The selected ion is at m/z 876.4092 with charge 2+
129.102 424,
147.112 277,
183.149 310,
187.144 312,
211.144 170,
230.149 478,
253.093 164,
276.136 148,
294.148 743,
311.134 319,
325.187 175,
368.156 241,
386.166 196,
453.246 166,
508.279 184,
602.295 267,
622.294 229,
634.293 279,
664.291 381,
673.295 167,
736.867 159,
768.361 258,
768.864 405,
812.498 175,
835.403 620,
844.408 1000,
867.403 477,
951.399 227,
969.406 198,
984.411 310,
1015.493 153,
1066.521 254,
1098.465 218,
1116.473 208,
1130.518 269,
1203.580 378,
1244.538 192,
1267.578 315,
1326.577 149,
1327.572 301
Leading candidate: EAQGVHDTMFQTIM[+15.9949]K, 99%
Precursor error: +1.1 ppm; Intensity explained: 73%; Backbone bonds with an ion: 10 of 14; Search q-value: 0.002
Fragment assignments: y1-H2O at 129.102, y1 at 147.112, y2-CH4SO at 230.149, internal HD at 253.093, y2-H2O at 276.136, y2 at 294.148, b3-H2O at 311.134, b4-H2O at 368.156, b4 at 386.166, y4 at 508.279, y10-CH4SO++ at 602.295, b6 at 622.294, y10++ at 634.293, b12-H2O++ at 664.291, b12++ at 673.295, parent-CH4SO++ at 844.408, parent-H2O++ at 867.403, b9-H2O at 951.399, b9 at 969.406, y8 at 1015.493, y9-CH4SO at 1066.521, b10-H2O at 1098.465, b10 at 1116.473, y9 at 1130.518, y10-CH4SO at 1203.580, b11 at 1244.538, y10 at 1267.578, b12-H2O at 1327.572

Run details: Sample conditions: organism: Aurantiochytrium limacinum; strain: ATCC MYA-1381. Proteins were subjected to digestion with trypsin. Measured on Orbitrap Fusion Lumos (HCD).